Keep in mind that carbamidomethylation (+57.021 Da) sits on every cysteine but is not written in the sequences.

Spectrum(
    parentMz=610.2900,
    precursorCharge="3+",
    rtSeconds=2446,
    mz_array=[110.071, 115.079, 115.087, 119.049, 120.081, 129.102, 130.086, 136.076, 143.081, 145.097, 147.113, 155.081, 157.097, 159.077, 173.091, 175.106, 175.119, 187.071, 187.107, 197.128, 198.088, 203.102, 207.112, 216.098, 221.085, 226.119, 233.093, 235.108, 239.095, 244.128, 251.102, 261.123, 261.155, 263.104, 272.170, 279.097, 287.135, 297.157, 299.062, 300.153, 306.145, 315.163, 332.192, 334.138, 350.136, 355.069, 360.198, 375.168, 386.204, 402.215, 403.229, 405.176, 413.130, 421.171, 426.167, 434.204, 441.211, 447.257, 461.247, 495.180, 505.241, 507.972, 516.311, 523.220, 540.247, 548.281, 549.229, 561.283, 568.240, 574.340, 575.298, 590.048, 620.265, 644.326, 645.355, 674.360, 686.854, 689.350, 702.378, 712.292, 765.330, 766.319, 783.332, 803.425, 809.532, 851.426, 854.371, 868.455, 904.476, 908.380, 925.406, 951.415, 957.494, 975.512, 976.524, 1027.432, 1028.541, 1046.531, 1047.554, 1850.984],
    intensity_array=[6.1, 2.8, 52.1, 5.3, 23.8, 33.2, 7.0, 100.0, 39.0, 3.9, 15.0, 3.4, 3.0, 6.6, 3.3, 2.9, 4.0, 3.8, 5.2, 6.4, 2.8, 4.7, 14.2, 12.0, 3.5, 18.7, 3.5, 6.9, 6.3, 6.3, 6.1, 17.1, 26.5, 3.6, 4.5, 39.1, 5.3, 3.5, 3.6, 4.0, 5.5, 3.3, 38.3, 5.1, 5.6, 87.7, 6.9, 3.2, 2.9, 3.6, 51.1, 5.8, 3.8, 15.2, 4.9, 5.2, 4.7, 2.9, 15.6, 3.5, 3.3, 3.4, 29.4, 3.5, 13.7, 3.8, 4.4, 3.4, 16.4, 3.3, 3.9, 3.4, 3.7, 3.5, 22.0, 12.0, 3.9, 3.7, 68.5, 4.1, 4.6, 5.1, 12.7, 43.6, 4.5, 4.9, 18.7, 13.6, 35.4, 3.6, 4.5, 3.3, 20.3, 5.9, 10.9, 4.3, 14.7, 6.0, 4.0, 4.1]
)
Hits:
  AAYDFSQAATTGELAANK, probability 90%
Modified residues: none
Monoisotopic mass: 1827.8639 Da
Precursor mass error: -8.6 ppm
Bond coverage: 15 of 17
Protein match: Melanoma-associated antigen D1 (MAGED1, Q9Y5V3)
Position in protein: 124-141
Protein's organism: Homo sapiens
Residues the ladder does not order: S6-Q7
Peaks accounted for: a2 115.09, Imm-F 120.08, y1-18 129.10, y1-17 130.09, Imm-Y 136.08, b2 143.08, AT-28 internal 145.10, y1 147.11, AT-18 internal 155.08, TG internal 159.08, AT internal 173.09, TT-28 internal 175.11, GE internal 187.07, SQ-18 internal 198.09, TT internal 203.10, AY-28 internal 207.11, SQ internal 216.10, AY internal 235.11, y2-17 244.13, YD-28 internal 251.10, y2 261.16, DF internal 263.10, YD internal 279.10, SQA internal 287.14, GEL internal 300.15, b3 306.15, y3-17 315.16, y3 332.19, AYD internal 350.14, y4-17 386.20, y8(2+) 402.22, y4 403.23, b4 421.17, YDF internal 426.17, FSQA internal 434.20, y5 516.31, a5 540.25, b5 568.24, y6 645.36, y7 702.38, b7 783.33, y8 803.43, b8 854.37, y9 904.48, b9-17 908.38, b9 925.41, y10-18 957.49, y10 975.51, y11-18 1028.54

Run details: The sample analysed here came from Homo sapiens. Fragmentation: HCD.